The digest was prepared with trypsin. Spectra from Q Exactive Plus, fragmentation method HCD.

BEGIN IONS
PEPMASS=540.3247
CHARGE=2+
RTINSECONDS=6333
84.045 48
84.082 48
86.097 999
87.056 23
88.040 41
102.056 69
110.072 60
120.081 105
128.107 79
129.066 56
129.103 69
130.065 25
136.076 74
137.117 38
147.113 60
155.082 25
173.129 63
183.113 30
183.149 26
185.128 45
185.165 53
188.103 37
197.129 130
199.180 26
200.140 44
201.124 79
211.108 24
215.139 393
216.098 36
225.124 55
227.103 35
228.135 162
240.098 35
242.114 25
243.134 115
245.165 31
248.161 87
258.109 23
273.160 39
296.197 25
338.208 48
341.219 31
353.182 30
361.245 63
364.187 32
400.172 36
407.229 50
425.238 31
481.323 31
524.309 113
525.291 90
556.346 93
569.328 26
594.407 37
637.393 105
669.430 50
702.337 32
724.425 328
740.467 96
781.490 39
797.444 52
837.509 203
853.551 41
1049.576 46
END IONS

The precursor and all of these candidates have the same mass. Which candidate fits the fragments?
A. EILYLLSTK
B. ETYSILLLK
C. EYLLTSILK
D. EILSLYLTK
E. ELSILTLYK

D, sequence EILSLYLTK. Compare the matched b and y ions: 5 for A, 1 for B, 1 for C, 8 for D and 5 for E.

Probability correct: 0.99
Fragment ions: 84.045 imm(E-H2O), 84.082 imm(K-NH3), 86.097 imm(L/I), 102.056 a1, 129.103 y1-H2O, 136.076 imm(Y), 147.113 y1, 173.129 int(LS-CO), 183.113 int(LS-H2O), 201.124 int(LS), 215.139 a2, 225.124 b2-H2O, 243.134 b2, 248.161 y2, 338.208 b3-H2O, 361.245 y3, 364.187 int(SLY), 425.238 b4-H2O, 524.309 y4, 637.393 y5, 724.425 y6, 837.509 y7